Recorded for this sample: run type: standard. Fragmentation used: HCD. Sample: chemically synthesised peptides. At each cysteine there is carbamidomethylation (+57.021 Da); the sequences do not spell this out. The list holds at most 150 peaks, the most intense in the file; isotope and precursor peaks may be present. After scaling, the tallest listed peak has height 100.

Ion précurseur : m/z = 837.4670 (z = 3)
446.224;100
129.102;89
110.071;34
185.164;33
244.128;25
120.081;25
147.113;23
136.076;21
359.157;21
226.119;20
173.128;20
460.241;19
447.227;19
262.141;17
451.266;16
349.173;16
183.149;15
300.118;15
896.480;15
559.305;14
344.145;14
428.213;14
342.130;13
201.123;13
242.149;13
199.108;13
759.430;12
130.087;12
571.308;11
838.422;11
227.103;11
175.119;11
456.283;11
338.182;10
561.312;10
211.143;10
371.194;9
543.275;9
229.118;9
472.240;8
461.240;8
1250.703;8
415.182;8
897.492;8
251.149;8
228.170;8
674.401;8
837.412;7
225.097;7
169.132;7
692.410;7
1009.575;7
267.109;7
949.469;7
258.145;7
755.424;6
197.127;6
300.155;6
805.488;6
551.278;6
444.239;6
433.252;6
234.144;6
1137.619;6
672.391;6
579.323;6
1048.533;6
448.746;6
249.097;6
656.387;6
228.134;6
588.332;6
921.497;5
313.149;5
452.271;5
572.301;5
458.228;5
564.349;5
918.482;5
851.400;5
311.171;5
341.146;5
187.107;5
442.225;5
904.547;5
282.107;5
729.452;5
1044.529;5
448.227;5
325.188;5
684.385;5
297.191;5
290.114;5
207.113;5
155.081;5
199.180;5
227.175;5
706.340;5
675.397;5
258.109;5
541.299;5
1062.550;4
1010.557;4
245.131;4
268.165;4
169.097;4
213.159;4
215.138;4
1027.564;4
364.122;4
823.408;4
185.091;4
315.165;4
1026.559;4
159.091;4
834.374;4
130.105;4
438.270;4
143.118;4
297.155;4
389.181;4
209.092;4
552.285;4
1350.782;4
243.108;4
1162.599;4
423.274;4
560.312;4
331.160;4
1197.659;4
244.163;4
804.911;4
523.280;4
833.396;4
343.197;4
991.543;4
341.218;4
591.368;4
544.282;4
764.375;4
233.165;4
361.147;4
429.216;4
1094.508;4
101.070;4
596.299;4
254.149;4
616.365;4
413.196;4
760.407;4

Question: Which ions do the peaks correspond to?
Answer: 147.113 y1; 262.141 y2; 349.173 y3; 446.224 y4; 559.305 y5; 672.391 y6; 759.430 y7; 896.480 y8; 448.746 y8²⁺; 1009.575 y9; 1137.619 y10; 1250.703 y11; 675.397 y12²⁺; 213.159 b2; 456.283 b4; 571.308 b5; 684.385 b6; 755.424 b7; 918.482 b8; 1062.550 b10; 129.102 y1-H2O; 130.087 y1-NH3; 244.128 y2-H2O; 331.160 y3-H2O; 428.213 y4-H2O; 541.299 y5-H2O; 991.543 y9-H2O; 438.270 b4-H2O; 1044.529 b10-H2O; 572.301 b11-H2O²⁺; 185.164 a2; 282.107 internal PSD-H2O; 300.118 internal PSD; 300.155 internal DIA; 338.182 internal LHS; 341.218 internal VLQ; 343.197 internal VKD; 344.145 internal DDI; 359.157 internal KDD; 415.182 internal DDIA; 451.266 internal LHSI; 472.240 internal KDDI; 101.070 Q immonium; 110.071 H immonium; 136.076 Y immonium; 130.105 y1-H2O isotope; 245.131 y2-H2O isotope; 429.216 y4-H2O isotope; 447.227 y4 isotope; 448.227 y4 2nd isotope; 452.271 internal LHSI isotope; 560.312 y5 isotope; 897.492 y8 isotope

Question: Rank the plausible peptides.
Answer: LVKDDIAYGSVVLQLHSIIPSDK
P(correct): 99%

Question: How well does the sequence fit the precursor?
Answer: The expected m/z is 837.4670, making the error 0.0 ppm.

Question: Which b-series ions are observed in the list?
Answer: b2, b4, b5, b6, b7, b8 and b10.